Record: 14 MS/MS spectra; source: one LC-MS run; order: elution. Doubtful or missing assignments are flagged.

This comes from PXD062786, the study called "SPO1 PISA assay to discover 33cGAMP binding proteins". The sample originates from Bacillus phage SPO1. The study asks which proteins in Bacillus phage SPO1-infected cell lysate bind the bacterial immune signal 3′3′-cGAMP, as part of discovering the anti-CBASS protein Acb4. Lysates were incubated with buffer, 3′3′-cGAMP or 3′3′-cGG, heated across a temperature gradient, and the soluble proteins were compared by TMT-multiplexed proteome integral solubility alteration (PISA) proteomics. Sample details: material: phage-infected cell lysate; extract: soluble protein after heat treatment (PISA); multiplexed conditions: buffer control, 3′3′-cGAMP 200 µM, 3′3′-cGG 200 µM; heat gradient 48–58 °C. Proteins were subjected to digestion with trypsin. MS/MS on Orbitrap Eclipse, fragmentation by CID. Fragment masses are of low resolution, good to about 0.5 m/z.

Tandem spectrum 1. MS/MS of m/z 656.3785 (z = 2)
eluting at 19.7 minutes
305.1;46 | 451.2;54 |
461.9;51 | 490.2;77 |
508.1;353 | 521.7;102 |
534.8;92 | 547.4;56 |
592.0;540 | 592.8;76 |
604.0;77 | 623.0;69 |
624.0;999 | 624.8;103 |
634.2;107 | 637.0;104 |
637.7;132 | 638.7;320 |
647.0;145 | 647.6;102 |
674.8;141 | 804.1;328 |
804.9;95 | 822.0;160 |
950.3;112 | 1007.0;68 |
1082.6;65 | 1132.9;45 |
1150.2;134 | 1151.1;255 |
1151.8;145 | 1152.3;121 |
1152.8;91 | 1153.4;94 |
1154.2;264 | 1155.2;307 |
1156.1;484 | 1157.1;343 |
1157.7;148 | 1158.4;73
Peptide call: [TMTpro]-GGANAEGK[TMTpro]
Conf.: confident
Mods: a TMTpro tag on the N-terminus and a TMTpro tag on K8 | Precursor mass error: -1.2 ppm | Order not fixed by the main ion series: G2-A3
Peak annotations:
451.2: y1
461.9: a3
508.1: y2
604.0: b4
637.0: y3
647.0: p-H2O++
804.1: b6
822.0: y5
950.3: y7

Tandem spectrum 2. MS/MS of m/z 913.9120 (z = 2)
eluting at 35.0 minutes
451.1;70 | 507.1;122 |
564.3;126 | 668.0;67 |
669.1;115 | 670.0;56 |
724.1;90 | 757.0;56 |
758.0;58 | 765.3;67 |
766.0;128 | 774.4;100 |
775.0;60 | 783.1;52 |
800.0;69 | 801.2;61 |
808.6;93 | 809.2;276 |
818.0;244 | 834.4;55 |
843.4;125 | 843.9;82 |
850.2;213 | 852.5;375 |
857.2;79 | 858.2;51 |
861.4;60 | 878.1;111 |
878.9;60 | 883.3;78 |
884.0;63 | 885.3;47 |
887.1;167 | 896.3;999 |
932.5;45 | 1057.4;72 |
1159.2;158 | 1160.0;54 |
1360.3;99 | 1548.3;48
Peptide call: [TMTpro]-DTFNTSSTSNSTSSS
Conf.: fairly confident
Mods: a TMTpro tag on the N-terminus | Precursor mass error: -2.4 ppm | Order not fixed by the main ion series: D1-F3, N4-T5, S9-S15
Peak annotations:
451.1: y5-NH3
669.1: y7
670.0: y7 iso1
765.3: b4-NH3
857.2: y9
858.2: y9 iso1
883.3: b5
1057.4: b7
1159.2: y12

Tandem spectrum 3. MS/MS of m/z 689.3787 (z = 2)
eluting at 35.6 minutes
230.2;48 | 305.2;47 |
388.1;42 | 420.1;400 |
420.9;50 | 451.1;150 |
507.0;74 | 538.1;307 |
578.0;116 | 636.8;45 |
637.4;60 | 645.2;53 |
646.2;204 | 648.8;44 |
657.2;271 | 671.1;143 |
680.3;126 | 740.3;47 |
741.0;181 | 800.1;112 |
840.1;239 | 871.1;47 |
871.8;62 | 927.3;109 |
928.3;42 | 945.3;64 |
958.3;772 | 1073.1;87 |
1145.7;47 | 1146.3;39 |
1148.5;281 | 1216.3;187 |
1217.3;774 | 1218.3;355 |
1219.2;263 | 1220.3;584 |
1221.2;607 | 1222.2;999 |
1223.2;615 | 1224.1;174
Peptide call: [TMTpro]-DSAM[Dioxidation]VSK[TMTpro]
Conf.: fairly confident
Mods: a TMTpro tag on the N-terminus, dioxidation on M4 and a TMTpro tag on K7 | Precursor mass error: -2.8 ppm | Protein match: Ribonucleoside-diphosphate reductase (2.9, B6V2M9) | Protein positions: 230-236 | Order not fixed by the main ion series: none
Peak annotations:
420.1: b1
420.9: b1 iso1
451.1: y1
507.0: b2
538.1: y2
578.0: b3
637.4: y3
680.3: p-H2O++
741.0: b4
800.1: y4
840.1: b5
871.1: y5
927.3: b6
928.3: b6 iso1
958.3: y6

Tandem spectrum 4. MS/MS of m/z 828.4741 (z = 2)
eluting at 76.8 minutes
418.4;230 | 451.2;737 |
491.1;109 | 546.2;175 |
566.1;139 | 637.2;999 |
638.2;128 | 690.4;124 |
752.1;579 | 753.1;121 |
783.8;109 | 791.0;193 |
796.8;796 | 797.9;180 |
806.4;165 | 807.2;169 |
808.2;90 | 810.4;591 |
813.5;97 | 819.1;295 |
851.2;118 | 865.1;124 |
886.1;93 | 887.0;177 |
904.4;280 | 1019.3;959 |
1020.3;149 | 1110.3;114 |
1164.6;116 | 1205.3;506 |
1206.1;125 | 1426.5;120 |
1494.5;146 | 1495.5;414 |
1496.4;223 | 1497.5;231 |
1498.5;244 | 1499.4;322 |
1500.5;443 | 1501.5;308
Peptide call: [TMTpro]-LQGSTIN[Deamidated]ADK[TMTpro]
Conf.: confident
Mods: a TMTpro tag on the N-terminus, deamidation on N7 and a TMTpro tag on K10 | Precursor mass error: -3.0 ppm | Order not fixed by the main ion series: G3-S4
Peak annotations:
418.4: b1
451.2: y1
546.2: b2
566.1: y2
637.2: y3
638.2: y3 iso1
690.4: b4
752.1: y4
753.1: y4 iso1
819.1: p-H2O++
865.1: y5
904.4: b6
1019.3: b7
1020.3: b7 iso1
1110.3: y8
1205.3: b9
1206.1: b9 iso1

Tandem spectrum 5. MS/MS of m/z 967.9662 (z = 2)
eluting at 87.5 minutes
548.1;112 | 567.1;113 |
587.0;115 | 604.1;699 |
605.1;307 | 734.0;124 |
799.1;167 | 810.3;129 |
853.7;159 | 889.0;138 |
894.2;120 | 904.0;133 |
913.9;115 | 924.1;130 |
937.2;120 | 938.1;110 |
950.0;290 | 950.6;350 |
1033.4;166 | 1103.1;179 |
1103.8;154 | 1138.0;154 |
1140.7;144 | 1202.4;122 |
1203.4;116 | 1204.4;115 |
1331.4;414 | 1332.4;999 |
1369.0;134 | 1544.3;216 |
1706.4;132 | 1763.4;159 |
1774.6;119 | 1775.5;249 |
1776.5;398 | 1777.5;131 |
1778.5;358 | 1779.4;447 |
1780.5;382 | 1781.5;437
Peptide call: none found

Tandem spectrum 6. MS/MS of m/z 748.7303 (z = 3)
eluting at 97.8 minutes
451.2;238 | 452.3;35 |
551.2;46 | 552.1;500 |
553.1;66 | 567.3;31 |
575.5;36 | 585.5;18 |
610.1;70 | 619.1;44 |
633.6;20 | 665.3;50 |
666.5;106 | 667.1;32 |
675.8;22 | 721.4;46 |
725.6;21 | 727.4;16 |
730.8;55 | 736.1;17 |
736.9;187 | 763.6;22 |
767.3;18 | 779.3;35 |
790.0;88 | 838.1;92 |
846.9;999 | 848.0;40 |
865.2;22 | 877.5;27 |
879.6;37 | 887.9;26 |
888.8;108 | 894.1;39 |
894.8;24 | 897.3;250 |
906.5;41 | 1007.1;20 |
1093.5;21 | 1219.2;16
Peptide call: [TMTpro]-M[Oxidation]LNNANN[Deamidated]GSIDNLTK[TMTpro]
Conf.: doubtful
Runners-up: [TMTpro]-M[Oxidation]LNN[Deamidated]ANNGSIDNLTK[TMTpro] (doubtful); [TMTpro]-M[Oxidation]LN[Deamidated]NANNGSIDNLTK[TMTpro] (doubtful); [TMTpro]-M[Oxidation]LNNAN[Deamidated]NGSIDNLTK[TMTpro] (doubtful)
Positional isomers that this scan does not fully resolve.
Peak annotations (top candidate):
451.2: y1
452.3: y1 iso1
552.1: y2
553.1: y2 iso1
610.1: b9-H2O++
619.1: b9++
665.3: y3
666.5: b10-H2O++
675.8: b10++
779.3: y4
790.0: b12++
838.1: b13-H2O++
846.9: b13++
897.3: b14++ or y14++
1093.5: b7

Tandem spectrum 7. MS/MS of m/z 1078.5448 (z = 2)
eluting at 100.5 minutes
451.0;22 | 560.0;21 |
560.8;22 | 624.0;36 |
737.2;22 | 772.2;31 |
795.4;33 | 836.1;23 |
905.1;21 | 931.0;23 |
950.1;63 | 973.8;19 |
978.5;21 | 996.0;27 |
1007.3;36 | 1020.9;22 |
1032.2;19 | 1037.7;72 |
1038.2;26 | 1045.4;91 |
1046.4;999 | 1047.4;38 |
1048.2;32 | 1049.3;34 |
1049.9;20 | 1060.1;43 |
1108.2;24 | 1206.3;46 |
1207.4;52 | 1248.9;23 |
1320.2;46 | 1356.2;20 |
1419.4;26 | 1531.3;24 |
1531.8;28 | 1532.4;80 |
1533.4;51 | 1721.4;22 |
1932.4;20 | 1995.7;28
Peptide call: [TMTpro]-GM[Oxidation]DIVIVTTANTDEEAR at M+1
Conf.: doubtful
Runners-up: [TMTpro]-GM[Oxidation]DIVIVTTAN[Deamidated]TDEEAR (doubtful)
Either deamidation, or the instrument picked a heavier isotope.
Peak annotations (top candidate):
624.0: b3
737.2: b4
836.1: b5
905.1: y8
1206.3: y11

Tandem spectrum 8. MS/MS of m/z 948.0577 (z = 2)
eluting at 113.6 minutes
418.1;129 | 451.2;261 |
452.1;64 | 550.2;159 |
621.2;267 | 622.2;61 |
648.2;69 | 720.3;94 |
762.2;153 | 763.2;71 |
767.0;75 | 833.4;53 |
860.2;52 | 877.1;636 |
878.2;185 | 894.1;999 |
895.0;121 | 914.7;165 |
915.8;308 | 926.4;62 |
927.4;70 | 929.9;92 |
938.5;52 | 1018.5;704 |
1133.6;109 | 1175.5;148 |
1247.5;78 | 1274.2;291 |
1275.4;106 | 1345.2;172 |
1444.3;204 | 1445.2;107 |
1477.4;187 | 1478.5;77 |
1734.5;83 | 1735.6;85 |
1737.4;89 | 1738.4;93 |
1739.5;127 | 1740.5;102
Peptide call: [TMTpro]-ITENN[Deamidated]GQLVAVK[TMTpro]
Conf.: confident
Mods: a TMTpro tag on the N-terminus, deamidation on N5 and a TMTpro tag on K12 | Precursor mass error: -0.6 ppm | Order not fixed by the main ion series: T2-E3, G6-Q7
Peak annotations:
418.1: b1
451.2: y1
452.1: y1 iso1
550.2: y2
621.2: y3
622.2: y3 iso1
648.2: b3
720.3: y4
762.2: b4
763.2: b4 iso1
833.4: y5
860.2: b5-NH3
877.1: b5
878.2: b5 iso1
1018.5: y7
1133.6: y8
1175.5: b8
1247.5: y9
1477.4: y11
1478.5: y11 iso1

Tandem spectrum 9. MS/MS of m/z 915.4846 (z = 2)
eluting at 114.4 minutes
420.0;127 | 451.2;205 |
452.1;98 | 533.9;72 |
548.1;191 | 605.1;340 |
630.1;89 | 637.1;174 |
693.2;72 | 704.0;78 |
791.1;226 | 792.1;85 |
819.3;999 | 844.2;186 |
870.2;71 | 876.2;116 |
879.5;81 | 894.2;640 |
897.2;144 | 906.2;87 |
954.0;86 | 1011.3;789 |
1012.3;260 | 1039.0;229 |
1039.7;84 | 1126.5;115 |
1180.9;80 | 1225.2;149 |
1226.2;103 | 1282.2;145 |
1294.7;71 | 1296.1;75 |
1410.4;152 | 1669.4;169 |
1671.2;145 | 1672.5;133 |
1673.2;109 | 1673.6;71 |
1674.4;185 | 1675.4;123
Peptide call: [TMTpro]-N[Deamidated]NGIDGYWGPK[TMTpro]
Conf.: tentative
Runners-up: [TMTpro]-NN[Deamidated]GIDGYWGPK[TMTpro] (tentative)
Positional isomers that this scan does not fully resolve.
Protein match: Gp19.3 (19.3, B6V2R4) | Protein positions: 292-302
Peak annotations (top candidate):
420.0: b1
451.2: y1
533.9: b2
548.1: y2
605.1: y3
704.0: b4
791.1: y4
792.1: y4 iso1
819.3: b5
876.2: b6
906.2: p-H2O++
1011.3: y6
1012.3: y6 iso1
1126.5: y7
1225.2: b8
1226.2: b8 iso1
1282.2: b9
1410.4: y10

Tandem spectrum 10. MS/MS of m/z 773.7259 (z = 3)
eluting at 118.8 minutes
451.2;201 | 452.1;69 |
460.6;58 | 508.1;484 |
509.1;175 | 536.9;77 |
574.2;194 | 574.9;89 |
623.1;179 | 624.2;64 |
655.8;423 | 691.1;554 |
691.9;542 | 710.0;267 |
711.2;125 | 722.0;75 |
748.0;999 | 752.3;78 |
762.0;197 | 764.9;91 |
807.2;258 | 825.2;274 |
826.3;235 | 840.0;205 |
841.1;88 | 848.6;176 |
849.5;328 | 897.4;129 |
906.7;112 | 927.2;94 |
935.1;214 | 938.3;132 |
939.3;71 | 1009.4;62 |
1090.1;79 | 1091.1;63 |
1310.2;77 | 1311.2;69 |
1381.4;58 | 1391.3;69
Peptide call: [TMTpro]-SM[Dioxidation]ITASYGYALDSDGK[TMTpro]
Conf.: fairly confident
Mods: a TMTpro tag on the N-terminus, dioxidation on M2 and a TMTpro tag on K16 | Precursor mass error: -1.7 ppm | Order not fixed by the main ion series: S1-S6, Y7-G8
Peak annotations:
451.2: y1
452.1: y1 iso1
508.1: y2
509.1: y2 iso1
574.2: b8++
623.1: y3
624.2: y3 iso1
655.8: b9++
691.1: b10++
710.0: y4
711.2: y4 iso1
748.0: b11++
807.2: y5-H2O
825.2: y5
848.6: b13++
897.4: b14-H2O++
906.7: b14++
927.2: b6
935.1: b15++
938.3: y6
939.3: y6 iso1
1009.4: y7
1381.4: b10

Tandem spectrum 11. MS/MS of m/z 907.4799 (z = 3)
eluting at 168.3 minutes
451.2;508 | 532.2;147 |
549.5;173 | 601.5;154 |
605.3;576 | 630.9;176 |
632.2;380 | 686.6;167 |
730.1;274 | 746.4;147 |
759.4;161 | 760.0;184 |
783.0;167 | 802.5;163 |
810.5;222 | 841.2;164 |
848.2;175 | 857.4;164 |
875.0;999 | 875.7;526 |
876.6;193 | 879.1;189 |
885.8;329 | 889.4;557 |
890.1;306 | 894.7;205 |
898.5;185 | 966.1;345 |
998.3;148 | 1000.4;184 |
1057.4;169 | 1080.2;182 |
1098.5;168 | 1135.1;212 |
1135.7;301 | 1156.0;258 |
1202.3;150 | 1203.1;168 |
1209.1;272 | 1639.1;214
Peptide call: [TMTpro]-DLVPSEGSIGISYGW[Dioxidation]TGDVK[TMTpro]
Conf.: doubtful
Peak annotations:
451.2: y1
632.2: b3
760.0: y11++
1000.4: b16++
1098.5: y7
1135.7: b19++

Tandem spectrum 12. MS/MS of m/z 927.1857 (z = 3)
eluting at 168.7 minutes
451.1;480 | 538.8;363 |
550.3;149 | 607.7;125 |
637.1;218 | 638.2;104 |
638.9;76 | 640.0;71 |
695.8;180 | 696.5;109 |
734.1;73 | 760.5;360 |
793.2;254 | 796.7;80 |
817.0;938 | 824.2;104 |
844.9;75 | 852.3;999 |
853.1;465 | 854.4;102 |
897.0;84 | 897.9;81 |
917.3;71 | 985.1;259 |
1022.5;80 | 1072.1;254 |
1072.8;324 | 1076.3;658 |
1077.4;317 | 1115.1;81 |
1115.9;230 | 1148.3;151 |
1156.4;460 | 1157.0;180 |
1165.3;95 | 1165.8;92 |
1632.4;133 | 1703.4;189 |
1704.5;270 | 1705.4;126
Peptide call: [TMTpro]-GFNPQTQEALEIAPSVGVSVK[TMTpro]
Conf.: fairly confident
Mods: a TMTpro tag on the N-terminus and a TMTpro tag on K21 | Precursor mass error: -2.2 ppm | Protein match: Transcription factor 1 (TF1, P04445) | Protein positions: 60-80 | Order not fixed by the main ion series: G1-A9, L10-E11, P14-V16
Peak annotations:
451.1: y1
538.8: y8++
550.3: y2
637.1: y3
638.2: y3 iso1
638.9: b9++
695.8: b10++ or y11++
760.5: b11++
793.2: y5
817.0: b12++
852.3: b13++ or y14++
1022.5: b17++
1072.1: b18++
1076.3: y8
1077.4: y8 iso1
1115.9: b19++
1165.3: b20++
1632.4: b12
1703.4: b13

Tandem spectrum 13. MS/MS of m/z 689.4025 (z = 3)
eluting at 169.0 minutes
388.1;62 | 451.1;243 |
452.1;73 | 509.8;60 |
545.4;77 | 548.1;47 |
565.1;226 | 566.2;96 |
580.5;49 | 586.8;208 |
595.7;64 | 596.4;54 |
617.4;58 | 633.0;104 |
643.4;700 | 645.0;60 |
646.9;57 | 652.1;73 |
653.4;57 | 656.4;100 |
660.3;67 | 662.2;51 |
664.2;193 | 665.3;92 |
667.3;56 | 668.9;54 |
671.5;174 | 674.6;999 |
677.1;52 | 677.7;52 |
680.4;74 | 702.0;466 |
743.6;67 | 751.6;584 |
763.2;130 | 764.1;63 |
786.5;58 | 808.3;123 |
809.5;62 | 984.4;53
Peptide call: [TMTpro]-DVEGEALATLVVNK[TMTpro]
Conf.: fairly confident
Mods: a TMTpro tag on the N-terminus and a TMTpro tag on K14 | Precursor mass error: -2.9 ppm | Order not fixed by the main ion series: D1-L7, A8-T9
Peak annotations:
451.1: y1
452.1: y1 iso1
509.8: b7++
548.1: y2-NH3
565.1: y2
566.2: y2 iso1
586.8: b9-H2O++
595.7: b9++
643.4: b10-H2O++
652.1: b10++
664.2: y3
665.3: y3 iso1
702.0: b11++
751.6: b12++
763.2: y4
764.1: y4 iso1
808.3: b13++

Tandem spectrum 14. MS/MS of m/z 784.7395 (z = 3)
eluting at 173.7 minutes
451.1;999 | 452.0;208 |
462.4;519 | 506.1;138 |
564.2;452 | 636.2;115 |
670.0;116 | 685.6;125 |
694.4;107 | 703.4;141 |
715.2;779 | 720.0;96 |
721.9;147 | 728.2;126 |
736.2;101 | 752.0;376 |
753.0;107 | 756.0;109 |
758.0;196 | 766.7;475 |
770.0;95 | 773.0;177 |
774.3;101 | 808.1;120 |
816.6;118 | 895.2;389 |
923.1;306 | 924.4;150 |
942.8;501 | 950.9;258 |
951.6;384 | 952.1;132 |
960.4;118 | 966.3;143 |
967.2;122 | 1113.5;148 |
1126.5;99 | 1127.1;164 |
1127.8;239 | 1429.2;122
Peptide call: [TMTpro]-Q[Deamidated]GNDFVFDNSPDFLK[TMTpro]
Conf.: tentative
Runners-up: [TMTpro]-QGN[Deamidated]DFVFDNSPDFLK[TMTpro] (tentative)
Positional isomers that this scan does not fully resolve.
Peak annotations (top candidate):
451.1: y1
452.0: y1 iso1
462.4: y5++
564.2: y2
715.2: b10++
816.6: y11++
895.2: b13++
950.9: y14-H2O++
951.6: b14++
960.4: y14++
966.3: b6
1113.5: b7